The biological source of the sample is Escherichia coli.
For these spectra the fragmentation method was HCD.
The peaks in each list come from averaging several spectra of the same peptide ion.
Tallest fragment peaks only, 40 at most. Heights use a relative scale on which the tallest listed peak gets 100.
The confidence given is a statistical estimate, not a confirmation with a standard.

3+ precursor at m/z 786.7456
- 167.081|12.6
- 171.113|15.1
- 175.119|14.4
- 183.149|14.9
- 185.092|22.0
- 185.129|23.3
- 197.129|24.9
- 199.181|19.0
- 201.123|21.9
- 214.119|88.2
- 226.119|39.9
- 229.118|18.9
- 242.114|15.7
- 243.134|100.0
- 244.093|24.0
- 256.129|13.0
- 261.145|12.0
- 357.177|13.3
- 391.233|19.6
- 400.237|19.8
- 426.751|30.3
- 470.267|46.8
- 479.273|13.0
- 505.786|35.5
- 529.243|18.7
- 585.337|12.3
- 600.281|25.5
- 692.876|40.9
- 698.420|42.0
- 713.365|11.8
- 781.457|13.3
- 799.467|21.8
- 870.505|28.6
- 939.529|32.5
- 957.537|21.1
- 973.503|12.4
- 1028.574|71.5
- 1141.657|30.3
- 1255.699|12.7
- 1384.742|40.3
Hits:
- RIVDTLTASALN(+0.98)EPSAMAAALEL (0.90)
Formula: C101H172N26O36S
Calculated mass: 2357.2148 Da
Bond coverage: 9 of 22
From protein: Malonyl CoA-acyl carrier protein transacylase (fabD, P0AAI9)
Residues: 287-309
Species: Escherichia coli
Stretches of unproven order: R1-T5, N12-E13, P14-L21, E22-L23
Ions assigned:
261.145 y2
973.503 y10
585.337 b5
698.420 b6
799.467 b7
400.237 b7++
870.505 b8
957.537 b9
479.273 b9++
1028.574 b10
1141.657 b11
243.134 y2-H2O
781.457 b7-H2O
391.233 b7-H2O++
426.751 b8-H2O++
939.529 b9-H2O
470.267 b9-H2O++
505.786 b10-H2O++
167.081 internal PS-H2O
185.092 internal PS
185.129 internal AL
201.123 internal LN(+0.98)-CO
214.119 internal AAA
229.118 internal LN(+0.98)
256.129 internal PSA
529.243 internal PSAMAA